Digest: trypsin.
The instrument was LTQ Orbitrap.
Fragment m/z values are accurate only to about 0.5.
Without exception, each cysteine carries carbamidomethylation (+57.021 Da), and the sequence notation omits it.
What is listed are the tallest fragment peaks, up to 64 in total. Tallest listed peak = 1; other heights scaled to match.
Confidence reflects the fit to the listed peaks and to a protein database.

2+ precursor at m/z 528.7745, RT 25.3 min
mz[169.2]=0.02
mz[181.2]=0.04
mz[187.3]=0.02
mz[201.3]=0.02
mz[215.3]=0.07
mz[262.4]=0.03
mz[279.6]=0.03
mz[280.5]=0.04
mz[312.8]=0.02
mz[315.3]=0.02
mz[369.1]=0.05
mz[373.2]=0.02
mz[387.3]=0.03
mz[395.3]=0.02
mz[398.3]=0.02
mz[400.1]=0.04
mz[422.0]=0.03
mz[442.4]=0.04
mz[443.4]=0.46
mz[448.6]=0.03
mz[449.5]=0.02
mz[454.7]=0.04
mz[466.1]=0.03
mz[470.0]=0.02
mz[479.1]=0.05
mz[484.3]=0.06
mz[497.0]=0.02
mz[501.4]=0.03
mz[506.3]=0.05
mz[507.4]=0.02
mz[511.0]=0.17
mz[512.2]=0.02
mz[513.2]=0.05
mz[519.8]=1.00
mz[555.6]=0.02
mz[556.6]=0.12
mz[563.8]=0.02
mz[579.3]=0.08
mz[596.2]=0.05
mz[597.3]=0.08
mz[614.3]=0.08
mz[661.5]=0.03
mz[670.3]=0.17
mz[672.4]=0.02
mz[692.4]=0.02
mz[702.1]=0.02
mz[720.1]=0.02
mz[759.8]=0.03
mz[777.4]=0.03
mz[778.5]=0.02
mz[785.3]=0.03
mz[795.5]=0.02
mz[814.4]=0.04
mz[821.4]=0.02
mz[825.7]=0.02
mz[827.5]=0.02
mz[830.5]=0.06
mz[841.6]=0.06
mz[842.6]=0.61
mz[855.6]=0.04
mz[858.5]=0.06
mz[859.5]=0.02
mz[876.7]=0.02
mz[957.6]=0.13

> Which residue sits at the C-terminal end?
Arginine, written R.

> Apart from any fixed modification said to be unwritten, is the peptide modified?
Yes, this peptide carries a heavy SILAC label on R9.

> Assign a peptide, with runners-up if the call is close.
VDGDNIYVR(+6) - confident

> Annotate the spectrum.
519.8 = prec-H2O++, 842.6 = y7, 443.4 = y3, 670.3 = y5, 957.6 = y8, 556.6 = y4, 597.3 = b6-NH3, 614.3 = b6, 215.3 = b2, 858.5 = b8-H2O, 484.3 = b5-NH3, 280.5 = y2, 181.2 = y1, 501.4 = b5, 387.3 = b4, 777.4 = b7, 262.4 = y2-H2O, 876.7 = b8, 187.3 = a2

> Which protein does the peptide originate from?
Band 4.1-like protein 2 (Epb41l2, O70318), residues 600 to 608.

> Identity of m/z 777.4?
What appears at m/z 777.4 is b7, namely the first 7 residues (VDGDNIY), charge 1+.

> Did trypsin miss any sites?
Zero missed sites.

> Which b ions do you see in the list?
b2, b4, b5, b6, b7 and b8.